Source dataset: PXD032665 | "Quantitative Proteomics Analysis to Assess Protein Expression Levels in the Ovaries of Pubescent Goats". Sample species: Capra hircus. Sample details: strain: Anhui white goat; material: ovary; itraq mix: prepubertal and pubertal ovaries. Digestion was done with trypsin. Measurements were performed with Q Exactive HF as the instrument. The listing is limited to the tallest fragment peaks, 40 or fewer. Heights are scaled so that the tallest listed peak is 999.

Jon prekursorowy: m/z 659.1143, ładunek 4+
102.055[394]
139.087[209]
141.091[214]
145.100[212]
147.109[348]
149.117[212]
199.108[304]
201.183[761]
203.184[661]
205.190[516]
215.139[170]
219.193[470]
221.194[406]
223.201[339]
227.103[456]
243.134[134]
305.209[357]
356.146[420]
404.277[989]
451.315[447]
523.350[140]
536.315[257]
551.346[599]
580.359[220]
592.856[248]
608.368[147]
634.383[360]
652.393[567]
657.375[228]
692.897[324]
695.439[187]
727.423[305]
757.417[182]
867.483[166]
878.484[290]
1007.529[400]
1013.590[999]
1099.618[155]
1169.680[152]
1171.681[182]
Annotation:
m/z 451.315: y1
m/z 695.439: y3
m/z 536.315: y6 2+
m/z 592.856: y7 2+
m/z 657.375: y8 2+
m/z 692.897: y9 2+
m/z 757.417: y10 2+
m/z 404.277: b1
m/z 551.346: b2
m/z 652.393: b3
m/z 878.484: b5
m/z 1007.529: b6
m/z 634.383: b3-H2O
m/z 523.350: a2
m/z 356.146: PEE internal
m/z 102.055: imm. E
m/z 305.209: intact tag
Peptide call: [iTRAQ8plex]-VFTPEELEAEIGRYPFK[iTRAQ8plex]
Conf.: very strong, 99%
PTMs: an iTRAQ 8-plex tag on the N-terminus and an iTRAQ 8-plex tag on K17
Molecular formula: C109[13C]14H189N27[15N]2O34
Mass error: -3.1 ppm
Intensity explained: 45%
Bonds covered: 12 of 16
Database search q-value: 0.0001